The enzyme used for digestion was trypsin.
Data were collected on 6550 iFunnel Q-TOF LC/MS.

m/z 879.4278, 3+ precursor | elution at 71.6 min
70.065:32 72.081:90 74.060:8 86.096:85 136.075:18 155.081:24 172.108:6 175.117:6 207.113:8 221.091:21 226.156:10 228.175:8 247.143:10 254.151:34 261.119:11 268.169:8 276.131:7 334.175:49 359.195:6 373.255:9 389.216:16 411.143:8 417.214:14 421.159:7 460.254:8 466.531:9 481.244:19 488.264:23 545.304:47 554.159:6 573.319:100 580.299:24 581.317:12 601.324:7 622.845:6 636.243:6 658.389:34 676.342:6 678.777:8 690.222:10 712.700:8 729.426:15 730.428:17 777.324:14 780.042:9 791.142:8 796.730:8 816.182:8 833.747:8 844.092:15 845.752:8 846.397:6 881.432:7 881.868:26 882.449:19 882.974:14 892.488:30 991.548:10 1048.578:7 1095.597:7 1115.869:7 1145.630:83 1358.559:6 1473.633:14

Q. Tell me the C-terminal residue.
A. Residue: arginine (R).

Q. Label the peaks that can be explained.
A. imm(P) at 70.065; imm(V) at 72.081; imm(T) at 74.060; imm(L/I) at 86.096; imm(Y) at 136.075; int PG at 155.081; y1 at 175.117; b2 at 221.091; int FV at 247.143; int VPG at 254.151; b3 at 334.175; int ATSV at 359.195; y3 at 373.255; int PGVY at 417.214; b4 at 481.244; y5 at 545.304; y11^2 at 573.319; y6 at 658.389; y7 at 729.426; y8 at 892.488; y9 at 991.548; y10 at 1048.578; y11 at 1145.630; b13-H2O at 1473.633

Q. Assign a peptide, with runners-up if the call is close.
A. GYIFVDDYC[Carbamidomethyl]ATSVPGVYAIGDVVR
Confidence: 99%

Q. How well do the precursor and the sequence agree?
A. The error is -0.5 ppm relative to the theoretical m/z of 879.4282.